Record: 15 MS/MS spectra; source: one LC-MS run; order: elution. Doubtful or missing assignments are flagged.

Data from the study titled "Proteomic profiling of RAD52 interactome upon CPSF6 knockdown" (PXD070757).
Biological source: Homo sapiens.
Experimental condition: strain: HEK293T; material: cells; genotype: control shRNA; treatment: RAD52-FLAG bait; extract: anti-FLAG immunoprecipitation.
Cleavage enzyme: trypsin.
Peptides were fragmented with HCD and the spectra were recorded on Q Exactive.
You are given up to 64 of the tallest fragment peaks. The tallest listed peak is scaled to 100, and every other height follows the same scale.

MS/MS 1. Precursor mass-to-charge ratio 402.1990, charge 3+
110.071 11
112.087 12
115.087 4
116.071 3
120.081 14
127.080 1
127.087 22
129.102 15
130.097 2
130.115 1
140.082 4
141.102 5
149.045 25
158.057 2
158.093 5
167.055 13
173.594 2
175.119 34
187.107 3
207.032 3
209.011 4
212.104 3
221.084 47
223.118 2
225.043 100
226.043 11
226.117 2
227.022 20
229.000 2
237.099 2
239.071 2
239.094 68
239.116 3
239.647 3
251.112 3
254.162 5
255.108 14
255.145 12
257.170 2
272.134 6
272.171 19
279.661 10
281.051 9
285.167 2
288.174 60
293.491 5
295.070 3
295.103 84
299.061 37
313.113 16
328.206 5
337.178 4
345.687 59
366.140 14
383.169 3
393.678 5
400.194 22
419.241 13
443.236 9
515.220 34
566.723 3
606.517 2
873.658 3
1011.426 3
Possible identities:
#1 (+57.02)-RADDDRFPR (about even)
Matched peaks: y1 = 175.119, y2 = 272.171, y3 = 419.241, y4^2 = 288.174, y5^2 = 345.687, b2 = 285.167, b3 = 400.194, b4 = 515.220, b6^2 = 393.678, y1-17 = 158.093, y2-18 = 254.162, y2-17 = 255.145, y4-17^2 = 279.661, y5-17^2 = 337.178, b3-17 = 383.169, a2 = 257.170, R-17 immonium = 112.087, F immonium = 120.081

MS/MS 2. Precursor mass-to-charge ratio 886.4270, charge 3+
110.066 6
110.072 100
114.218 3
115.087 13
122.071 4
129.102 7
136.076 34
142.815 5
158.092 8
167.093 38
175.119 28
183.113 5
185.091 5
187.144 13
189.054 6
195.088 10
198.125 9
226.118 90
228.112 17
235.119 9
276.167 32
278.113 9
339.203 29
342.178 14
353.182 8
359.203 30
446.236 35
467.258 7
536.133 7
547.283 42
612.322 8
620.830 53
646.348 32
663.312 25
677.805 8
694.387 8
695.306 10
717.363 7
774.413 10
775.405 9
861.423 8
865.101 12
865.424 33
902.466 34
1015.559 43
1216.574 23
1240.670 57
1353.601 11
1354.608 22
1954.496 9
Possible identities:
#1 YNSC(+57.02)RPNM(+15.99)ALGHPQLQQVTSPSR (highly likely)
Matched peaks: y1 = 175.119, y3 = 359.203, y4 = 446.236, y5 = 547.283, y6 = 646.348, y7 = 774.413, y8 = 902.466, y9 = 1015.559, y11 = 1240.670, y11^2 = 620.830, b2 = 278.113, y1-17 = 158.092, y3-17 = 342.178, y11-17^2 = 612.322, b12-64 = 1353.601, int. GH-28 = 167.093, int. SP = 185.091, int. GH = 195.088, int. PQ-28 = 198.125, int. PQ = 226.118, int. HP = 235.119, int. PQL = 339.203, int. PQLQ = 467.258, int. PQLQQV = 694.387, H immonium = 110.072, Y immonium = 136.076

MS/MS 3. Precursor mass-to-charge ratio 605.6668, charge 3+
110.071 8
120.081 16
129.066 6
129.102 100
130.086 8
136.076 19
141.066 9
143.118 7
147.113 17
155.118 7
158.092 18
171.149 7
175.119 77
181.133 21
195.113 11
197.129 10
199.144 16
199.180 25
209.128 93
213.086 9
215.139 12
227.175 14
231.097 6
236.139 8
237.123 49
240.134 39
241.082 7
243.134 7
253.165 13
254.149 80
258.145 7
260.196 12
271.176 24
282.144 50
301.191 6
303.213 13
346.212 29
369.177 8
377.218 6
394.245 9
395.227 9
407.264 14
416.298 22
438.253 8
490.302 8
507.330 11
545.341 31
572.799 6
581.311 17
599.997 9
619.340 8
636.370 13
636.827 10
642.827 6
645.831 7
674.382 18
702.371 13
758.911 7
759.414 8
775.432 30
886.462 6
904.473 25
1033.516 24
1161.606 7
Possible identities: not identified

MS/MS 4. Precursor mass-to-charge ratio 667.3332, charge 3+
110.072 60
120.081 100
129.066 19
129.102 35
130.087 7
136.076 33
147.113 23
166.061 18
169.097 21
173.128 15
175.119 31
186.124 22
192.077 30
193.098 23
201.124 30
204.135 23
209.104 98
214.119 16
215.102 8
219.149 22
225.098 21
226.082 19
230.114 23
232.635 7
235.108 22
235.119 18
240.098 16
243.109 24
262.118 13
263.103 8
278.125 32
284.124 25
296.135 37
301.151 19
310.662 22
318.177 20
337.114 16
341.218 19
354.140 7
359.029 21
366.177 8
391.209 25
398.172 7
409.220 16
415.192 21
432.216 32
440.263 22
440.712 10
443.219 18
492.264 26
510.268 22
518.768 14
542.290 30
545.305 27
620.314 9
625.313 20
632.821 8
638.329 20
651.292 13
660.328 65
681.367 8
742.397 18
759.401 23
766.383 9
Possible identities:
#1 AHSITQQNVDFVDLNNGK (almost certain)
Matched peaks: y1 = 147.113, y2 = 204.135, y3 = 318.177, y4 = 432.216, y5 = 545.305, y6 = 660.328, y7 = 759.401, b2 = 209.104, b3 = 296.135, b4 = 409.220, b5 = 510.268, b6 = 638.329, b7 = 766.383, b8^2 = 440.712, y1-18 = 129.102, y1-17 = 130.087, y2-18 = 186.124, y3-17 = 301.151, y4-17 = 415.192, b3-18 = 278.125, b4-18 = 391.209, b6-18 = 620.314, b6-18^2 = 310.662, int. SI-28 = 173.128, int. SI = 201.124, int. NV = 214.119, int. VD = 215.102, int. HS = 225.098, int. TQ = 230.114, int. DF-28 = 235.108, int. QN = 243.109, int. DF = 263.103, H immonium = 110.072, F immonium = 120.081

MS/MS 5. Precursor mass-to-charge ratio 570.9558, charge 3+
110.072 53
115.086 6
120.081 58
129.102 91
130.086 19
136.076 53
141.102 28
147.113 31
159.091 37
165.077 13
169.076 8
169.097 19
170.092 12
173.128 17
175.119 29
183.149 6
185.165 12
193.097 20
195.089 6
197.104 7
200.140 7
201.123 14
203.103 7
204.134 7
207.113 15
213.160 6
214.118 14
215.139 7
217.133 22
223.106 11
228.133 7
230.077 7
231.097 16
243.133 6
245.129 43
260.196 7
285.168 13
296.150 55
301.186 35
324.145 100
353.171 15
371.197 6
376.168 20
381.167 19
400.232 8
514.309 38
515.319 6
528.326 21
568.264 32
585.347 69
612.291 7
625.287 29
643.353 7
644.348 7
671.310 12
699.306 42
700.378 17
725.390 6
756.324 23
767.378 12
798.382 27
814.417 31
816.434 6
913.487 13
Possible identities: no reliable match

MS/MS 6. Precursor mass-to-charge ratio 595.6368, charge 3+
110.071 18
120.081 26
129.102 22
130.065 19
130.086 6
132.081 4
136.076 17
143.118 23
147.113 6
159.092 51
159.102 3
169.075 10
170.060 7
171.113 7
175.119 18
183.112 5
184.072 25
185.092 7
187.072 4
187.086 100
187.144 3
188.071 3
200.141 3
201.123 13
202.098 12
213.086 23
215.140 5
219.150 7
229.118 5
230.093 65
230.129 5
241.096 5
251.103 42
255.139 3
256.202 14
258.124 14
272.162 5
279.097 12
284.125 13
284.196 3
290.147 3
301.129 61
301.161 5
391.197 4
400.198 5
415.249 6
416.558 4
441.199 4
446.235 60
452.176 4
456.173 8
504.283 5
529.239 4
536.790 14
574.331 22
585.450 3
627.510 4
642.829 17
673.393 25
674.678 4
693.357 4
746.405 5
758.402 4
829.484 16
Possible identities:
#1 (+43.01)-WAVTPDAGDGVVKPSSR (more likely than not)
Matched peaks: y1 = 175.119, y4 = 446.235, y5 = 574.331, y6 = 673.393, y8 = 829.484, y8^2 = 415.249, y11^2 = 536.790, y13^2 = 642.829, y14^2 = 693.357, b1 = 230.093, b2 = 301.129, b3 = 400.198, a1 = 202.098, int. AV-28 = 143.118, int. AV = 171.113, int. VT-18 = 183.112, int. PS = 185.092, int. DA = 187.072, int. VT = 201.123, int. PD = 213.086, int. AVT = 272.162, int. PDA = 284.125, int. PDAGD = 456.173, W immonium = 159.092

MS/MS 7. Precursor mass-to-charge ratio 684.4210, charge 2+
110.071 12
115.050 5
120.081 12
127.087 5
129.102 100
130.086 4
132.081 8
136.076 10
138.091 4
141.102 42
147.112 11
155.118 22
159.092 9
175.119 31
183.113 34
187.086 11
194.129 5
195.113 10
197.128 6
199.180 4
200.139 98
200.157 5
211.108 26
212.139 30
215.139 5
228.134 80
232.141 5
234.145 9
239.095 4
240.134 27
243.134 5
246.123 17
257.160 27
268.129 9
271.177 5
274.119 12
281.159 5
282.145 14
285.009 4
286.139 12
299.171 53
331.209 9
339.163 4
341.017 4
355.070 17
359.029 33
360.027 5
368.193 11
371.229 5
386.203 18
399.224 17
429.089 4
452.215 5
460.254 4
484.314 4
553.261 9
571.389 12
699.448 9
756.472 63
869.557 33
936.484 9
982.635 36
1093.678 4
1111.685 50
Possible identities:
#1 (+57.02)-AKELLGQGLLLR (about even)
#2 AK(+57.02)ELLGQGLLLR (less likely)
The peaks do not settle the modification site.
Matched peaks for the first candidate: y1 = 175.119, y5 = 571.389, y6 = 699.448, y7 = 756.472, y8 = 869.557, y9 = 982.635, y10 = 1111.685, b2 = 257.160, b3 = 386.203, b7^2 = 399.224, y2-17 = 271.177, y10-18 = 1093.678, b2-17 = 240.134, b3-18 = 368.193, int. LGQ = 299.171, int. KEL = 371.229, int. KELL = 484.314

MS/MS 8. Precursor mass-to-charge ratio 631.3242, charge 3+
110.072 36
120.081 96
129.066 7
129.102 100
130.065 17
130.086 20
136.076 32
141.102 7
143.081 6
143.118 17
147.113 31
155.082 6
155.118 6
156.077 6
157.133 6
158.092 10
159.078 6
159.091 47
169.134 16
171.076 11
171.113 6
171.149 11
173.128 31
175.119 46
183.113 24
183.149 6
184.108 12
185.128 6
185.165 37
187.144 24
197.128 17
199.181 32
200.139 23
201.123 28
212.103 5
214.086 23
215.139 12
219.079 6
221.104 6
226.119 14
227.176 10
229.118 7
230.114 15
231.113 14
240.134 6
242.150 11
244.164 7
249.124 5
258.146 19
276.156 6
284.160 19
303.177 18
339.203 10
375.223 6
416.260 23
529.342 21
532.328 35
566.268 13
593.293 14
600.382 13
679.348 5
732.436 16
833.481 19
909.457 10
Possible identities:
#1 (+57.02)-VNTHGIFTISTASMVEK (less likely)
Matched peaks: y1 = 147.113, y2 = 276.156, y3 = 375.223, y5 = 593.293, b5 = 566.268, b6 = 679.348, y1-17 = 130.086, y2-18 = 258.146, b8-18 = 909.457, a1 = 129.102, H immonium = 110.072, F immonium = 120.081

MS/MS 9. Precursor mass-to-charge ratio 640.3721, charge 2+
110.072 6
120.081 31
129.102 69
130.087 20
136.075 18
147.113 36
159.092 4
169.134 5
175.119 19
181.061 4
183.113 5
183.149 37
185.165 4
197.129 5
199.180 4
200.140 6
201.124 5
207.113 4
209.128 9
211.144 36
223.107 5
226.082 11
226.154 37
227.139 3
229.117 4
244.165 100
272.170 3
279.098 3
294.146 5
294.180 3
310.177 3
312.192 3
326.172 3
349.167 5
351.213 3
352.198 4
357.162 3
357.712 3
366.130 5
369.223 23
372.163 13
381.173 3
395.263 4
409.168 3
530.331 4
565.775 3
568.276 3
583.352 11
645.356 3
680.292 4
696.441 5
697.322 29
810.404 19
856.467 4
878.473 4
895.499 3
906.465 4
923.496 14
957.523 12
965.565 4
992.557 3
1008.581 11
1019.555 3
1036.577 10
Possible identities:
#1 (+43.01)-GRDPVEILIPK (about even)
Matched peaks: y1 = 147.113, y2 = 244.165, b3 = 372.163, b5 = 568.276, b6 = 697.322, b6^2 = 349.167, b7 = 810.404, b8 = 923.496, b9 = 1036.577, y1-18 = 129.102, y1-17 = 130.087, y2-18 = 226.154, y2-17 = 227.139, b6-17 = 680.292, b8-17 = 906.465, b9-17 = 1019.555, a8 = 895.499, a9 = 1008.581, int. PVE = 326.172

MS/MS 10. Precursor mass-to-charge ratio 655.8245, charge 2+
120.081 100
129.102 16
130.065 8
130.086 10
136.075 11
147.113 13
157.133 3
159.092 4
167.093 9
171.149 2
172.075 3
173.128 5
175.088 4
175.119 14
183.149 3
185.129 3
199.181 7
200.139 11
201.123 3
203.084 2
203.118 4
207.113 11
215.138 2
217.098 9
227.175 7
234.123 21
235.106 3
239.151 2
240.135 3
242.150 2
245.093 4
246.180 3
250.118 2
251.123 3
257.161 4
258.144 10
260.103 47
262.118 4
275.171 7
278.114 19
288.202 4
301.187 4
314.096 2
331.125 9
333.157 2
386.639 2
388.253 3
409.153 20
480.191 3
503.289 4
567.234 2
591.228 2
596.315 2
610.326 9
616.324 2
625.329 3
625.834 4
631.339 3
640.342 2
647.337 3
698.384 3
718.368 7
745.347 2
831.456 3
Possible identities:
#1 (+43.01)-SFMALSQDIQK (highly likely)
Matched peaks: y1 = 147.113, y2 = 275.171, y3 = 388.253, y5 = 631.339, y6 = 718.368, y7 = 831.456, b2 = 278.114, b3 = 409.153, b4 = 480.191, y1-18 = 129.102, y1-17 = 130.086, y2-18 = 257.161, y2-17 = 258.144, b2-18 = 260.103, a2 = 250.118, int. AL-28 = 157.133, int. LS-28 = 173.128, int. AL = 185.129, int. LS = 201.123, int. MA = 203.084, int. IQ = 242.150, int. SQD = 331.125, F immonium = 120.081

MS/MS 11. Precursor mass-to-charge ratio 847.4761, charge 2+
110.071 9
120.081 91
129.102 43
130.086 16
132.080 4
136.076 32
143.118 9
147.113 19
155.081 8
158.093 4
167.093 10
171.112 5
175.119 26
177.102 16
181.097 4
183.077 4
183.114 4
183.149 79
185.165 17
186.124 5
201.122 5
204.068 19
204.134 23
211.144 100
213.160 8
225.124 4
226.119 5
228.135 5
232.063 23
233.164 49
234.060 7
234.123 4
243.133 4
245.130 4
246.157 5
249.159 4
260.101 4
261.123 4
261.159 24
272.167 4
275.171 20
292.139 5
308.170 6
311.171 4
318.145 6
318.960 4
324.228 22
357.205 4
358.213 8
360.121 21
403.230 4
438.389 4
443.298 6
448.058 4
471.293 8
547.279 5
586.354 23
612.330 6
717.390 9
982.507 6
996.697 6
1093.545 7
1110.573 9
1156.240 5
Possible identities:
#1 LFPLIQAM(+57.02)HPTLAGK (about even)
#2 LFPLIQAMH(+57.02)PTLAGK (less likely)
The peaks do not settle the modification site.
Matched peaks for the first candidate: y1 = 147.113, y2 = 204.134, y3 = 275.171, y6 = 586.354, y9 = 982.507, y10 = 1110.573, y11^2 = 612.330, y13^2 = 717.390, b2 = 261.159, b3 = 358.213, b4 = 471.293, y1-18 = 129.102, y1-17 = 130.086, y2-18 = 186.124, y10-17 = 1093.545, y10-17^2 = 547.279, a2 = 233.164, a4 = 443.298, int. PLI = 324.228, H immonium = 110.071, F immonium = 120.081

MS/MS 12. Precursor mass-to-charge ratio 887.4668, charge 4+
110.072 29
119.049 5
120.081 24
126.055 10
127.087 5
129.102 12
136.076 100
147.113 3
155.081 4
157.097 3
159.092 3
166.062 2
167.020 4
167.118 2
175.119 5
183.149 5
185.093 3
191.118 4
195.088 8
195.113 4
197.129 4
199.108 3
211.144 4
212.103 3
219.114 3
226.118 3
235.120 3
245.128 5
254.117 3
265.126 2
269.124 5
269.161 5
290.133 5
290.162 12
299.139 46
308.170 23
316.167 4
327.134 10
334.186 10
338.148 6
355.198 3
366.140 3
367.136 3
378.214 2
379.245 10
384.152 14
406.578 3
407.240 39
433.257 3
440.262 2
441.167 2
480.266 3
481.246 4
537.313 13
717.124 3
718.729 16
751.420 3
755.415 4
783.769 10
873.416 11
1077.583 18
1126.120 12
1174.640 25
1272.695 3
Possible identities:
#1 YYGPGGGDVPVHPPPPLYPLR(+14.02)PEPPQPPISWR (less likely)
Matched peaks: y1 = 175.119, y6 = 755.415, y6^2 = 378.214, y9 = 1077.583, y18^3 = 718.729, y19^2 = 1126.120, y20^2 = 1174.640, b2 = 327.134, b3 = 384.152, b3-18 = 366.140, a2 = 299.139, int. GP-28 = 127.087, int. GP = 155.081, int. PP-28 = 167.118, int. PL-28 = 183.149, int. PP = 195.113, int. VP = 197.129, int. PL = 211.144, int. GPG = 212.103, int. PQ = 226.118, int. HP = 235.120, int. GPGG = 269.124, int. PVH = 334.186, int. VPVH = 433.257, H immonium = 110.072, Y immonium = 136.076, W immonium = 159.092

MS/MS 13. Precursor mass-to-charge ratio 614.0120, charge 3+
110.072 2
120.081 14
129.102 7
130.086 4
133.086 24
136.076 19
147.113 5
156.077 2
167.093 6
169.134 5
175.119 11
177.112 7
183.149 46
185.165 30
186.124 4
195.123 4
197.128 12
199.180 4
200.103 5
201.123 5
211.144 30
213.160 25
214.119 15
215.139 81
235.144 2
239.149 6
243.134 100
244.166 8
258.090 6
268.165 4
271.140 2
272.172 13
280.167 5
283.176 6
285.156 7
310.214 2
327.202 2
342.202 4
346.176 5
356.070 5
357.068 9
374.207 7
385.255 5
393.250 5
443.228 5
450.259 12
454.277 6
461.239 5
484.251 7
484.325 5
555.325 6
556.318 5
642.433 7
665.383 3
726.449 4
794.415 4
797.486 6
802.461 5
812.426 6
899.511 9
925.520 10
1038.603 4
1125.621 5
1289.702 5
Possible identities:
#1 IEVPLYSLLEQTH(+57.02)LK (more likely than not)
Matched peaks: y1 = 147.113, y3 = 454.277, y4 = 555.325, y6 = 812.426, y8 = 1038.603, y9 = 1125.621, b2 = 243.134, b3 = 342.202, y1-18 = 129.102, y1-17 = 130.086, y6-18 = 794.415, a2 = 215.139, int. VPL = 310.214, int. PLY = 374.207, int. PLYS = 461.239, H immonium = 110.072, Y immonium = 136.076

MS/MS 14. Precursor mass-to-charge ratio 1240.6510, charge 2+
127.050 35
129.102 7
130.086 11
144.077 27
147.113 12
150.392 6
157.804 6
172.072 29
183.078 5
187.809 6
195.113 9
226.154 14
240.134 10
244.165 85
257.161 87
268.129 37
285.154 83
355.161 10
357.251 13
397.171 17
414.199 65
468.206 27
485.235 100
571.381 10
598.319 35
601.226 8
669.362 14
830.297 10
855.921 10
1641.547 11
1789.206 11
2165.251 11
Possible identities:
#1 (+57.02)-NLEALALDLMEPEQAVDLTLPK (less likely)
Matched peaks: y1 = 147.113, y2 = 244.165, y3 = 357.251, y5 = 571.381, b1 = 172.072, b2 = 285.154, b3 = 414.199, b4 = 485.235, b5 = 598.319, b6 = 669.362, y1-18 = 129.102, y1-17 = 130.086, y2-18 = 226.154, b2-17 = 268.129, b3-17 = 397.171, b4-17 = 468.206, a1 = 144.077, a2 = 257.161, int. PEQ = 355.161

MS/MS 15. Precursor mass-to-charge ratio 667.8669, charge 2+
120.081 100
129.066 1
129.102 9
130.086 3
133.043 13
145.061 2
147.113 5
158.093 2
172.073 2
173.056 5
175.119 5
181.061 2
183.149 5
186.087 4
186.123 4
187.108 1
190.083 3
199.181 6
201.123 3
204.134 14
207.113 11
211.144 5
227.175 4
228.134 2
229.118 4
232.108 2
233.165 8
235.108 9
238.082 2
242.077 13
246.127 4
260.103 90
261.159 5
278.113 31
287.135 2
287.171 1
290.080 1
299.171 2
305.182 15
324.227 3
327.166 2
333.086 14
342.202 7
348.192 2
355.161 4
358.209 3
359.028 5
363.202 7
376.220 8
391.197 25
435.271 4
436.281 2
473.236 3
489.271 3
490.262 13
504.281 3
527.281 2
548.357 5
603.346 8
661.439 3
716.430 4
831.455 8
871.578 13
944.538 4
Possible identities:
#1 (+43.01)-SFLLDLLNATGK (highly likely)
Matched peaks: y1 = 147.113, y2 = 204.134, y3 = 305.182, y4 = 376.220, y5 = 490.262, y6 = 603.346, y7 = 716.430, y8 = 831.455, y9 = 944.538, b2 = 278.113, b3 = 391.197, b4 = 504.281, y1-18 = 129.102, y1-17 = 130.086, y2-18 = 186.123, y2-17 = 187.108, y3-18 = 287.171, y4-18 = 358.209, y5-17 = 473.236, b2-18 = 260.103, a3 = 363.202, int. NA-28 = 158.093, int. NA = 186.087, int. LL-28 = 199.181, int. LD-28 = 201.123, int. LL = 227.175, int. LN = 228.134, int. LD = 229.118, int. FL-28 = 233.165, int. FL = 261.159, int. NAT = 287.135, int. LNA = 299.171, int. LLD = 342.202, int. FLLD = 489.271, F immonium = 120.081